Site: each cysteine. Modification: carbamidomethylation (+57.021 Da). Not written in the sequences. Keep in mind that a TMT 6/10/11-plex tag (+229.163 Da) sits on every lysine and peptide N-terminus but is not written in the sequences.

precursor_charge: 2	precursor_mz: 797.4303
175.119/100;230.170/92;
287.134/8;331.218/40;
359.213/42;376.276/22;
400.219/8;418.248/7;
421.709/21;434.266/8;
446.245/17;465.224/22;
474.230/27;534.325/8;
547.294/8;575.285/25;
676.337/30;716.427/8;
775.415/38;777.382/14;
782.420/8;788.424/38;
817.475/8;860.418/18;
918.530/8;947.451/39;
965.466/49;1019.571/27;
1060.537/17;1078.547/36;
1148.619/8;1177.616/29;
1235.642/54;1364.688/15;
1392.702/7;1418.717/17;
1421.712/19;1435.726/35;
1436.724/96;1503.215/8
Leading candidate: ESETTTSLVLER - 99%
Elemental formula: C64[13C]4H117N16[15N]O26
Calculated monoisotopic mass: 1592.8460 Da
Precursor mass error: +0.0 ppm
Explained intensity: 68%
Protein match: Single-stranded DNA-binding protein, mitochondrial (SSBP1, Q04837)
Precursor neutral mass: 1592.846 Da
Peptide ends: one end was not made by the enzyme
Stretches of unproven order: L10-E11
Peak annotations:
175.119  y1
230.170  cleaved tag
1235.642  y11
965.466  b7
359.213  b1
331.218  a1
947.451  b7-H2O
788.424  precursor-H2O++
1078.547  b8
676.337  b4
1177.616  b9
1019.571  y9
575.285  b3
860.418  b6-H2O
446.245  b2
1060.537  b8-H2O
777.382  b5
918.530  y8
547.294  a3
400.219  y3-NH3
1148.619  y10
287.134  y2-NH3
817.475  y7
716.427  y6
418.248  a2

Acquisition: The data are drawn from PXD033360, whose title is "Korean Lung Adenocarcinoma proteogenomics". Sample species: Homo sapiens. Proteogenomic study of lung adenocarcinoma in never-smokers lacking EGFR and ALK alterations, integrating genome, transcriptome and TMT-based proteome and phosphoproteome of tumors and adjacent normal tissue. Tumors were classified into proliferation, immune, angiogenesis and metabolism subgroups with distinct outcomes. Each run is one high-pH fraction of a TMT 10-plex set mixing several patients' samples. Experimental condition: material: lung tissue; clinical group: never-smoker lung adenocarcinoma without EGFR or ALK alteration; extract: tryptic peptides, high-pH reversed-phase fraction, global proteome; fraction: 11. Protein digestion was performed with trypsin. Run on Q Exactive, fragmented with HCD.